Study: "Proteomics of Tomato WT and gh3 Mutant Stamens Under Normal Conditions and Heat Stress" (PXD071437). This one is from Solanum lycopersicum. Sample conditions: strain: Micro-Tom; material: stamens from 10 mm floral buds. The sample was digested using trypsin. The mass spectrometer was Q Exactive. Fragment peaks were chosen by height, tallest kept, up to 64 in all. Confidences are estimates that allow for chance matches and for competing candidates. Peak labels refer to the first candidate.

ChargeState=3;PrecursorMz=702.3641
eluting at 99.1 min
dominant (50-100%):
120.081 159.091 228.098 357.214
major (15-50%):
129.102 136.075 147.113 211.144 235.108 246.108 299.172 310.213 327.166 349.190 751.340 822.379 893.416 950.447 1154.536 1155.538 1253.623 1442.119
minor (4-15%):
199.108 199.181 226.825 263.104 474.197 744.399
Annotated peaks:
  147.113 y1
  349.190 y3
  751.340 y6
  822.379 y7
  893.416 y8
  950.447 y9
  1154.536 y11
  1253.623 y12
  246.108 b3
  129.102 y1-H2O
  228.098 b3-H2O
  327.166 b4-H2O
  199.108 internal PT
  211.144 internal PL
  310.213 internal PLV
  120.081 immonium F
  1155.538 y11 M+1
Shortlist:
#1 SGTVPTPLVVGFGAAC[+57.0215]ELAMK	very likely, 90%
PTMs: carbamidomethylation on C16
Formula: C93H153N23O28S2
Calculated mass: 2104.0697 Da
Precursor mass error: +0.4 ppm
Cleavages seen: 9 of 20
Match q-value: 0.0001
Protein match: cysteine desulfurase (LOC101247277, A0A3Q7FAS8)
Residues the ladder does not order: S1-T3, V4-V9, G11-F12, C16-L18, A19-M20